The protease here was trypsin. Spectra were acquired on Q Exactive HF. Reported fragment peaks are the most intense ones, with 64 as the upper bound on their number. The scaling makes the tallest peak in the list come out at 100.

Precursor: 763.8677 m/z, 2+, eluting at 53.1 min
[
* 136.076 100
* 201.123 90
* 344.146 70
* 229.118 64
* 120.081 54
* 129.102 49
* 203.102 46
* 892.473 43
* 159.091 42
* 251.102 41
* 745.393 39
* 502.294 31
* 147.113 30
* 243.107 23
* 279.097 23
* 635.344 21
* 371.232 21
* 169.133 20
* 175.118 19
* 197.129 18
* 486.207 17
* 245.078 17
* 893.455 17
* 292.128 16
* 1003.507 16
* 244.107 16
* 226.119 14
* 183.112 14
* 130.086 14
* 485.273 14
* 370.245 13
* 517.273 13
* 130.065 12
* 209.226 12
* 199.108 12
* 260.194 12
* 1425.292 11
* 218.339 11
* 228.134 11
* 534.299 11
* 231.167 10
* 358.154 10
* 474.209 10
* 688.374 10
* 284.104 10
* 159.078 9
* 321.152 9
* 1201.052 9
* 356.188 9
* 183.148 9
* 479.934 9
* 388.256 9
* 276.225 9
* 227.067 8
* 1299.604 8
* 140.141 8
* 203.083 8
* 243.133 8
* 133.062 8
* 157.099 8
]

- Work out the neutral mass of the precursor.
  Computed: 1525.721 Da. Method: (m/z − 1.00728) × 2.

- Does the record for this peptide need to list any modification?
  No modification to report.

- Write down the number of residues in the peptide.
  12 residues long.

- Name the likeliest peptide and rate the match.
  VEDYQFGWNQLK
Probability: 99%

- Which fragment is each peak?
  120.081: immonium F
129.102: y1-H2O
130.086: y1-NH3
136.076: immonium Y
147.113: y1
159.091: immonium W
201.123: a2
227.067: int. ED-H2O
229.118: b2
243.107: int. NQ
244.107: int. GW
245.078: int. ED
251.102: int. DY-CO
260.194: y2
279.097: int. DY
292.128: int. YQ
344.146: b3
370.245: y3-H2O
371.232: y3-NH3
388.256: y3
485.273: y4-NH3
486.207: int. GWNQ
502.294: y4
688.374: y5
745.393: y6
892.473: y7
1003.507: y8-NH3

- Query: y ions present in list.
  y1, y2, y3, y4, y5, y6 and y7.

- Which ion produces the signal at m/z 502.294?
  For m/z 502.294, the assignment is y4: the last 4 residues (NQLK), charge 1+.

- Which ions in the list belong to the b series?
  b2 and b3.

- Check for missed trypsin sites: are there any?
  None present.